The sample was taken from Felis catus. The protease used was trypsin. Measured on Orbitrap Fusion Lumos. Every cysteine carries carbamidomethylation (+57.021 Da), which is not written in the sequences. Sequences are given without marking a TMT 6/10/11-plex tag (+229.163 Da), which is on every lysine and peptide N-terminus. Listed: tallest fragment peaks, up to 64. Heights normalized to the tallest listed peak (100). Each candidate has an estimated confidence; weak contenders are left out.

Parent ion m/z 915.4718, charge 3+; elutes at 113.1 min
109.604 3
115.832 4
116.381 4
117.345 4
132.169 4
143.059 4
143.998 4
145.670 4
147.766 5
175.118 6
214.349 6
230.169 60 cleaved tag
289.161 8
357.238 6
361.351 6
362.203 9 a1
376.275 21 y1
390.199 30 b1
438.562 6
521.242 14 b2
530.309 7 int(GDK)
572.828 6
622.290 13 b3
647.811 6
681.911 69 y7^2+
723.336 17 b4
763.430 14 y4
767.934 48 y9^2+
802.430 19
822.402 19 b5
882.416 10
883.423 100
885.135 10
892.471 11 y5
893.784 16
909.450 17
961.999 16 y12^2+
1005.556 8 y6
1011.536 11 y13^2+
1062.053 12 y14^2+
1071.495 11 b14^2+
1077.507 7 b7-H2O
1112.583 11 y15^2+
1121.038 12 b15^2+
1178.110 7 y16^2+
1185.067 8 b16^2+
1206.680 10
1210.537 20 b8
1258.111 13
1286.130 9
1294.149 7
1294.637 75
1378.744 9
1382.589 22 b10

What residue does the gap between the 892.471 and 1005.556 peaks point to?
The distance between the peaks is 113.085, which fits the residue mass of leucine or isoleucine (L/I), 113.084.

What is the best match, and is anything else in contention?
CMTTVSWDGDKLECVQK 0.99

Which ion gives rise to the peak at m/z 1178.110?
That's y16^2+ at m/z 1178.110, in other words the last 16 residues (MTTVSWDGDKLECVQK), charge 2+.